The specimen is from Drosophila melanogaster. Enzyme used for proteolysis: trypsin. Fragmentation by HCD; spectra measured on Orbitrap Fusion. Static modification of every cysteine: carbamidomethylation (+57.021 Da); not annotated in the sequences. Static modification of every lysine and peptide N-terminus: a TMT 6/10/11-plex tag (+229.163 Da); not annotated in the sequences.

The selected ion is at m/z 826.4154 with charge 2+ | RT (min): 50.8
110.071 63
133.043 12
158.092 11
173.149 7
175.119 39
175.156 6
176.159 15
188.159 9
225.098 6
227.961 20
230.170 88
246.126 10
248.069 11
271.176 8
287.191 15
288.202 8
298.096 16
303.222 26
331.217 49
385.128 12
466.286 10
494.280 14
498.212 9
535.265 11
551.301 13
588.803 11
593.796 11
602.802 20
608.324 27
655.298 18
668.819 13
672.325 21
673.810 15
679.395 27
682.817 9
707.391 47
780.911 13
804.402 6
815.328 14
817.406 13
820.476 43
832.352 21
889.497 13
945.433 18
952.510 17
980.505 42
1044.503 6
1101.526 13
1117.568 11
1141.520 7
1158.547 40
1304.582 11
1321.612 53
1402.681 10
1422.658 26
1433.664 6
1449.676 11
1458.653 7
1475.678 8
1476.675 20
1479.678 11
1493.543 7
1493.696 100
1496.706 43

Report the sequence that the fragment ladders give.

Since the precursor at m/z 826.4154 has charge 2+, its neutral mass is 1650.816 Da.

y series (read from the C-terminus; start 19.018, water plus a proton):
y1 175.119: +156.101 = R
y2 288.202: +113.083 = L/I
y4 535.265: +247.063 = tentatively C(+57.02) + S, order unknown
y5 672.325: +137.060 = H
y6 832.352: +160.027 = C(+57.02)
y7 945.433: +113.081 = L/I
y8 1044.503: +99.070 = V
y9 1101.526: +57.023 = G
y10 1158.547: +57.021 = G
y11 1321.612: +163.065 = Y
From the final y ion to the full peptide (MH+): 330.21 = T with the terminal +229.16

b series read N-terminus first; origin at a proton (1.007):
b1 331.217: +330.210 = T with the terminal +229.16
b2 494.280: +163.063 = Y
b3 551.301: +57.021 = G
b4 608.324: +57.023 = G
b5 707.391: +99.067 = V
b6 820.476: +113.085 = L/I
b7 980.505: +160.029 = C(+57.02)
b8 1117.568: +137.063 = H

Reading, N- to C-terminus: TYGGVLCH[247.063]LR (unresolved stretches are given as masses). Each L may be isoleucine.

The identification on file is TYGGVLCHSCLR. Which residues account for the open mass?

247.063 Da is SC[Carbamidomethyl], whose residues add up to 247.063.
Its calculated mass is 1650.817 Da, and the precursor gives 1650.816.

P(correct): 99%
Peak annotations:
175.119: y1
288.202: y2
535.265: y4
672.325: y5
832.352: y6
945.433: y7
1044.503: y8
1101.526: y9
1158.547: y10
1321.612: y11
331.217: b1
494.280: b2
551.301: b3
608.324: b4
707.391: b5
820.476: b6
980.505: b7
1117.568: b8
602.802: b9^2+
682.817: b10^2+
158.092: y1-NH3
271.176: y2-NH3
655.298: y5-NH3
815.328: y6-NH3
1141.520: y10-NH3
1304.582: y11-NH3
593.796: b9-H2O^2+
673.810: b10-H2O^2+
303.222: a1
466.286: a2
679.395: a5
952.510: a7
817.406: parent-H2O^2+
225.098: internal HS
248.069: internal SC
298.096: internal CH
385.128: internal CHS
498.212: internal LCHS
110.071: Imm-H
133.043: Imm-C(cam)
230.170: cleaved tag